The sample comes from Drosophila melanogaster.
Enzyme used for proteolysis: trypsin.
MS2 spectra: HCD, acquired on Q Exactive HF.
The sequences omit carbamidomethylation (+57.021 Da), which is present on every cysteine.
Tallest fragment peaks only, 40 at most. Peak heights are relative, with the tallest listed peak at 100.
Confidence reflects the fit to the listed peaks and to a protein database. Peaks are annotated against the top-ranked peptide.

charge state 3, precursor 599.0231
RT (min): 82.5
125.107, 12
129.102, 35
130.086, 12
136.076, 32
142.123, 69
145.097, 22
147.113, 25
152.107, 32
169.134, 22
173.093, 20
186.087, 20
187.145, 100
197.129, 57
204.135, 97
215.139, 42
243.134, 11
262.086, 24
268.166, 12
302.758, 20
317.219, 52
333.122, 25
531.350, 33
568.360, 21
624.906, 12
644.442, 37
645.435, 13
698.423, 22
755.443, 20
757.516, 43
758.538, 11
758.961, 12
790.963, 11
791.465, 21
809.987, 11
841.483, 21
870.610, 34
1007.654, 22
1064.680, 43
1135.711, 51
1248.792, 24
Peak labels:
129.102: y1-H2O+
130.086: y1-NH3+
145.097: internal TA-CO
147.113: y1+
173.093: internal TA
186.087: internal AN
187.145: a2+
197.129: b2-H2O+
204.135: y2+
215.139: b2+
262.086: internal NM[Oxidation]
268.166: b3-H2O+
317.219: y3+
333.122: internal ANM[Oxidation]
531.350: y5+
568.360: y11++
624.906: y12++
644.442: y6+
698.423: y13++
755.443: y14++
757.516: y7+
758.961: y15-CH4SO++
790.963: y15++
841.483: y16++
870.610: y8+
1007.654: y9+
1064.680: y10+
1135.711: y11+
1248.792: y12+
Top candidate: LTANM[Oxidation]IAGHLLLTLLGK [99%]
Modified residues: oxidation on M5; Elemental formula: C81H143N21O22S; Error: +2.1 ppm; Intensity explained: 79%; Cleavages seen: 15 of 16; Precursor neutral mass: 1794.047 Da; Stretches of unproven order: T13-L14